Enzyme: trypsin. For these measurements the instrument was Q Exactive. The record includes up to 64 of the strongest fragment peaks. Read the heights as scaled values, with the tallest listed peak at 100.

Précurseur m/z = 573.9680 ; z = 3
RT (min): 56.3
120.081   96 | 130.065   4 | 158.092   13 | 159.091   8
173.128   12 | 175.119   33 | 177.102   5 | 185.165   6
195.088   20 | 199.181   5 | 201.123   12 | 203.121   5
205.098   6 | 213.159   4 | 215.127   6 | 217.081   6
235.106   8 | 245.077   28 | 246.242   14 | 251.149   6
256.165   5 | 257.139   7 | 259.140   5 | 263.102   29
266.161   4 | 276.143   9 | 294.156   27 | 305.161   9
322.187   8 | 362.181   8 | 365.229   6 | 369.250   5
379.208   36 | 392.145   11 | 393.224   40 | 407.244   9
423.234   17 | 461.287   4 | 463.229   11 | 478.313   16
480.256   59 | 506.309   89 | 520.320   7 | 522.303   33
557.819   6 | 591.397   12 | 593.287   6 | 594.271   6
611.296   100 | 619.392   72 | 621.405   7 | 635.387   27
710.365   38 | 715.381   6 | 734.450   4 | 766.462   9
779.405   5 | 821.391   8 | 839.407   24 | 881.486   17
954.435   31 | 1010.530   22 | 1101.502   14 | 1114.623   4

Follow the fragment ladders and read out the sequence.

The neutral mass of the precursor (m/z 573.9680, 3+) is 1718.882 Da.

The y ions, taken from the C-terminus, build up from water plus a proton (19.018):
y1 175.119: +156.101 = R
y2 322.187: +147.068 = F
y3 379.208: +57.021 = G
y4 480.256: +101.048 = T
y5 611.296: +131.040 = M
y6 710.365: +99.069 = V
y7 839.407: +129.042 = E
y8 954.435: +115.028 = D
y9 1101.502: +147.067 = F
From the final y ion to the whole peptide (MH+): 618.39 = a gap, not read here

We read the b series from the N-terminus, starting from a proton (1.007):
b2 195.088: +194.081 = perhaps G + H (order unknown)
b3 294.156: +99.068 = V
b4 393.224: +99.068 = V
b5 506.309: +113.085 = L/I
b6 619.392: +113.083 = L/I
b7 766.462: +147.070 = F
b8 881.486: +115.024 = D
b9 1010.530: +129.044 = E

Together the steps give {194.081}VVLLFDEVMTGFR, with each open stretch written as its mass. Leu and Ile weigh the same, so both are written L.

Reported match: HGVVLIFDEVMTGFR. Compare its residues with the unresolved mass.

194.081 Da is HG, whose residues add up to 194.080.
Peptide mass: 1718.881 Da (calculated).

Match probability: 0.99
Fragment ions: 120.081 immonium F; 158.092 y1-NH3; 175.119 y1; 177.102 int(GF-CO); 185.165 int(VL-CO); 195.088 b2; 205.098 int(GF); 213.159 int(VL); 217.081 int(DE-CO); 235.106 int(FD-CO); 245.077 int(DE); 256.165 int(GVV); 263.102 int(FD); 266.161 a3; 276.143 b3-H2O; 294.156 b3; 305.161 y2-NH3; 322.187 y2; 362.181 y3-NH3; 365.229 a4; 369.250 int(GVVL); 379.208 y3; 392.145 int(FDE); 393.224 b4; 463.229 y4-NH3; 478.313 a5; 480.256 y4; 506.309 b5; 591.397 a6; 593.287 y5-H2O; 594.271 y5-NH3; 611.296 y5; 619.392 b6; 710.365 y6; 766.462 b7; 821.391 y7-H2O; 839.407 y7; 881.486 b8; 954.435 y8; 1010.530 b9; 1101.502 y9